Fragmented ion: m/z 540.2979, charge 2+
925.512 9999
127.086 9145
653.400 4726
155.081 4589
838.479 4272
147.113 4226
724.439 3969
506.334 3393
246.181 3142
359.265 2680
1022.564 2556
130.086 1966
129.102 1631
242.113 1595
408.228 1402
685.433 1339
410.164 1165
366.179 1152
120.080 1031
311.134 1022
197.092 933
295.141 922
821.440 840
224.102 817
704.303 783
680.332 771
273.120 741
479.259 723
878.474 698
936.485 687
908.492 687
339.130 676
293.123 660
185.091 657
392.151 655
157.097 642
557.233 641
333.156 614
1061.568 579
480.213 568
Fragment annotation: 147.113: y1, 246.181: y2, 359.265: y3, 506.334: y4, 653.400: y5, 724.439: y6, 838.479: y7, 925.512: y8, 1022.564: y9, 155.081: b2, 242.113: b3, 129.102: y1-H2O, 130.086: y1-NH3, 908.492: y8-NH3, 224.102: b3-H2O, 339.130: b4-NH3, 410.164: b5-NH3, 557.233: b6-NH3, 704.303: b7-NH3, 127.086: a2, 157.097: internal PS-CO, 185.091: internal PS, 273.120: internal SNA, 295.141: internal FF, 333.156: internal NAF, 366.179: internal AFF, 408.228: internal FFL, 120.080: imm(F)
Call: GPSNAFFLVK
Conf.: 0.99
Runners-up: none close
Calculated mass: 1078.5811 Da | Precursor error: +0.1 ppm | Explained intensity: 88% | Cleavages seen: 9 of 9 | Measured neutral mass: 1078.581 Da

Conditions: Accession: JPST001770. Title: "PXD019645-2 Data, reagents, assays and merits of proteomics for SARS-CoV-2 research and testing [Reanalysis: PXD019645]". Digestion protease: trypsin. Source instrument: Orbitrap Fusion Lumos.